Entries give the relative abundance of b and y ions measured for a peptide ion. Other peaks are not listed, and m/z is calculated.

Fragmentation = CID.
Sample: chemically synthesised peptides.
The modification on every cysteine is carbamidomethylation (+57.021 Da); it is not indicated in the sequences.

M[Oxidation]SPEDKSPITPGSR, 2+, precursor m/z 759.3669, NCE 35
235.075(0.6)(b2) 262.151(0.4)(y2) 319.172(0.4)(y3) 332.127(0.2)(b3) 416.225(19.6)(y4) 444.692(0.3)(b8++) 461.170(1.7)(b4) 501.234(0.1)(b9++)
517.273(8.2)(y5) 529.285(1.6)(y10++) 576.197(8.8)(b5) 600.284(0.7)(b11++) 628.795(1.8)(b12++) 630.357(1.5)(y6) 642.333(17.4)(y12++) 672.311(0.9)(b13++)
685.849(1.4)(y13++) 704.292(4.2)(b6) 727.410(100.0)(y7) 791.324(7.8)(b7) 814.442(27.4)(y8) 888.377(0.5)(b8) 942.537(19.5)(y9) 1001.461(3.8)(b9)
1057.564(5.8)(y10) 1102.509(6.0)(b10) 1186.606(0.7)(y11) 1199.561(0.1)(b11) 1283.659(3.5)(y12) 1343.615(0.7)(b13) 1370.691(0.1)(y13)

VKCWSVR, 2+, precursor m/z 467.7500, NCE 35
175.119(9.6)(y1) 228.171(15.1)(b2) 274.153(1.9)(y4++) 274.187(1.9)(y2) 287.644(0.5)(b4++) 331.160(1.3)(b5++) 354.168(3.4)(y5++) 361.219(7.3)(y3)
380.694(2.1)(b6++) 388.201(14.1)(b3) 418.216(32.9)(y6++) 547.299(26.1)(y4) 574.281(4.7)(b4) 661.313(1.3)(b5) 707.329(100.0)(y5) 760.381(4.0)(b6)
835.424(0.8)(y6)

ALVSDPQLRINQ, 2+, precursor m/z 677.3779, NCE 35
261.119(13.8)(y2) 284.197(14.9)(b3) 371.229(6.1)(b4) 374.203(5.0)(y3) 386.227(0.1)(y6++) 434.754(9.8)(y7++) 486.256(26.3)(b5) 490.780(3.2)(b9++)
492.267(2.8)(y8++) 530.305(34.3)(y4) 535.783(15.7)(y9++) 547.322(5.2)(b10++) 583.309(1.0)(b6) 585.317(51.7)(y10++) 604.343(26.2)(b11++) 641.859(1.7)(y11++)
643.389(9.4)(y5) 711.367(6.0)(b7) 771.447(2.8)(y6) 824.451(28.6)(b8) 868.500(100.0)(y7) 980.552(19.4)(b9) 983.527(23.7)(y8) 1070.559(38.5)(y9)
1093.636(54.2)(b10) 1169.627(5.2)(y10) 1207.679(24.6)(b11)

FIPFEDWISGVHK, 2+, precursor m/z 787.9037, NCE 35
261.160(1.4)(b2) 284.172(1.5)(y2) 358.213(0.5)(b3) 383.240(2.3)(y3) 440.262(2.8)(y4) 471.246(1.9)(y8++) 505.281(0.3)(b4) 527.294(6.7)(y5)
535.767(0.2)(y9++) 609.301(0.9)(y10++) 634.324(2.7)(b5) 640.378(4.3)(y6) 657.828(100.0)(y11++) 714.370(2.5)(y12++) 749.350(4.0)(b6) 826.457(4.8)(y7)
935.430(2.4)(b7) 941.484(3.3)(y8) 1048.514(2.1)(b8) 1070.526(3.6)(y9) 1135.546(1.5)(b9) 1192.567(1.4)(b10) 1217.595(2.8)(y10) 1291.636(0.9)(b11)
1314.648(16.4)(y11) 1428.695(1.1)(b12)

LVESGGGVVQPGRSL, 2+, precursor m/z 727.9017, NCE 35
213.160(0.7)(b2) 219.134(0.2)(y2) 342.202(1.5)(b3) 375.235(0.9)(y3) 428.256(0.1)(y8++) 429.234(1.2)(b4) 432.257(1.1)(y4) 485.277(0.1)(y10++)
486.256(0.9)(b5) 513.788(0.6)(y11++) 529.309(100.0)(y5) 543.277(1.1)(b6) 557.304(0.7)(y12++) 600.299(2.1)(b7) 618.838(11.1)(b13++) 621.826(12.7)(y13++)
657.368(47.3)(y6) 662.354(5.2)(b14++) 671.360(3.1)(y14++) 699.367(18.0)(b8) 756.436(26.4)(y7) 798.436(31.2)(b9) 855.505(3.2)(y8) 912.526(4.8)(y9)
926.494(58.3)(b10) 969.548(6.6)(y10) 1023.547(0.8)(b11) 1026.569(6.3)(y11) 1080.568(0.8)(b12) 1113.601(8.3)(y12) 1236.670(0.7)(b13) 1242.644(5.0)(y13)
1323.702(0.1)(b14) 1341.712(0.1)(y14)

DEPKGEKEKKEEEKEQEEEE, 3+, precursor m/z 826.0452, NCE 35
245.077(1.0)(b2) 277.103(1.3)(y2) 342.130(0.8)(b3) 406.146(0.9)(y3) 460.696(0.1)(y7++) 470.225(0.7)(b4) 521.264(3.3)(b9++) 525.217(0.1)(y8++)
535.188(1.1)(y4) 585.312(6.7)(b10++) 589.738(0.1)(y9++) 649.833(3.0)(b11++) 654.260(0.7)(y10++) 656.289(5.8)(b6) 663.247(3.3)(y5) 718.307(10.4)(y11++)
778.876(11.4)(b13++) 782.355(100.0)(y12++) 784.384(2.7)(b7) 792.289(2.5)(y6) 842.923(9.0)(b14++) 846.876(2.9)(y13++) 907.444(10.2)(b15++) 910.923(4.5)(y14++)
913.426(5.3)(b8) 920.384(7.9)(y7) 971.474(15.3)(b16++) 975.445(2.3)(y15++) 1003.955(39.0)(y16++) 1035.995(23.4)(b17++) 1041.521(5.1)(b9) 1049.427(8.2)(y8)
1068.003(6.1)(y17++) 1100.516(33.3)(b18++) 1116.529(31.2)(y18++) 1165.037(11.9)(b19++) 1169.616(0.6)(b10) 1178.469(5.4)(y9) 1298.659(0.2)(b11) 1307.512(6.5)(y10)
1427.701(0.3)(b12) 1435.607(2.1)(y11) 1556.744(0.3)(b13) 1563.702(0.3)(y12) 1684.839(0.1)(b14) 1692.745(0.2)(y13) 1813.881(0.1)(b15) 1820.840(0.1)(y14)

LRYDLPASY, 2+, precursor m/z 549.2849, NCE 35
182.081(18.9)(y1) 269.113(33.3)(y2) 270.192(5.4)(b2) 331.187(0.1)(b5++) 340.150(1.3)(y3) 379.713(4.9)(b6++) 415.232(4.1)(b7++) 433.256(0.7)(b3)
437.203(82.0)(y4) 458.748(60.7)(b8++) 661.367(100.0)(b5) 665.314(0.5)(y6) 758.420(2.5)(b6) 828.377(3.7)(y7) 829.457(53.2)(b7) 916.489(48.4)(b8)
984.479(0.1)(y8)

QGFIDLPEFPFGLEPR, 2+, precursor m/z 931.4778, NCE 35
272.172(2.3)(y2) 333.156(3.4)(b3) 401.214(8.7)(y3) 446.240(1.8)(b4) 481.758(0.1)(y8++) 514.298(0.9)(y4) 546.280(4.5)(y9++) 561.267(7.0)(b5)
571.320(3.5)(y5) 594.806(1.4)(y10++) 674.351(13.7)(b6) 708.862(0.2)(y12++) 718.388(1.0)(y6) 771.404(0.4)(b7) 815.441(28.3)(y7) 838.938(0.9)(y14++)
900.446(2.5)(b8) 962.509(7.5)(y8) 1047.515(6.1)(b9) 1091.552(2.0)(y9) 1144.567(0.4)(b10) 1188.605(100.0)(y10) 1291.636(1.0)(b11) 1301.689(12.2)(y11)
1348.657(0.2)(b12) 1416.716(10.0)(y12) 1461.741(2.8)(b13) 1529.800(3.4)(y13) 1590.784(2.9)(b14) 1676.868(0.3)(y14) 1687.837(0.1)(b15)

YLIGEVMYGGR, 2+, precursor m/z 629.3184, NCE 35
232.140(2.1)(y2) 277.155(40.3)(b2) 289.162(11.4)(y3) 292.136(0.3)(y5++) 390.239(10.7)(b3) 406.192(0.7)(y7++) 447.260(5.0)(b4) 452.225(30.2)(y4)
491.245(46.8)(y9++) 547.787(2.5)(y10++) 576.303(15.9)(b5) 583.266(43.8)(y5) 675.371(19.3)(b6) 682.334(38.9)(y6) 806.412(16.8)(b7) 811.377(17.2)(y7)
868.398(100.0)(y8) 969.475(10.7)(b8) 981.482(85.7)(y9) 1026.496(3.5)(b9) 1083.518(2.1)(b10) 1094.566(1.9)(y10)

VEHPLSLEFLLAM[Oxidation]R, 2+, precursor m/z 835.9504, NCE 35
322.154(1.7)(y2) 366.177(30.3)(b3) 393.191(5.4)(y3) 448.239(0.6)(y7++) 453.240(0.4)(b8++) 463.230(1.6)(b4) 506.276(6.5)(y4) 548.297(4.9)(y9++)
576.314(7.2)(b5) 583.316(0.8)(b10++) 619.360(6.0)(y5) 653.365(11.3)(y11++) 663.346(5.7)(b6) 675.377(1.3)(b12++) 721.895(70.2)(y12++) 766.428(9.6)(y6)
776.430(11.0)(b7) 786.416(7.6)(y13++) 895.471(13.8)(y7) 905.473(8.2)(b8) 1008.555(11.4)(y8) 1052.541(5.2)(b9) 1095.587(17.3)(y9) 1165.625(8.8)(b10)
1208.671(10.9)(y10) 1278.709(9.9)(b11) 1305.724(100.0)(y11) 1349.746(2.7)(b12) 1442.782(1.6)(y12) 1496.782(3.4)(b13) 1571.825(0.1)(y13)

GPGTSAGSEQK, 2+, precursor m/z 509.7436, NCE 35
155.081(14.8)(b2) 212.103(9.2)(b3) 275.171(15.0)(y2) 313.151(21.3)(b4) 400.183(24.9)(b5) 404.196(4.0)(y8++) 404.214(4.0)(y3) 432.707(8.8)(y9++)
471.220(27.5)(b6) 481.233(29.4)(y10++) 491.246(35.4)(y4) 528.241(27.4)(b7) 548.267(60.7)(y5) 615.273(3.3)(b8) 619.305(39.8)(y6) 706.337(100.0)(y7)
744.316(17.7)(b9) 807.384(17.0)(y8) 864.406(36.8)(y9) 872.374(5.9)(b10)

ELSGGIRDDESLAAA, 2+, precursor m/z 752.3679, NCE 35
232.129(1.3)(y3) 243.134(0.5)(b2) 330.166(0.4)(b3) 345.213(1.0)(y4) 357.201(0.1)(b7++) 387.187(0.7)(b4) 432.245(1.2)(y5) 444.209(0.4)(b5)
472.228(1.1)(b9++) 474.225(0.2)(y9++) 536.749(0.5)(b10++) 557.293(1.9)(b6) 559.278(0.5)(y11++) 561.288(0.9)(y6) 580.265(4.0)(b11++) 631.305(2.9)(y13++)
636.807(18.6)(b12++) 672.326(100.0)(b13++) 676.315(2.1)(y7) 707.844(74.1)(b14++) 713.394(2.3)(b7) 791.342(0.4)(y8) 828.421(1.3)(b8) 943.448(4.1)(b9)
947.443(3.2)(y9) 1060.527(0.5)(y10) 1072.491(5.8)(b10) 1117.548(0.7)(y11) 1159.523(4.2)(b11) 1174.570(1.2)(y12) 1261.602(1.5)(y13) 1272.607(12.9)(b12)
1343.644(5.3)(b13) 1374.686(0.1)(y14) 1414.681(0.1)(b14)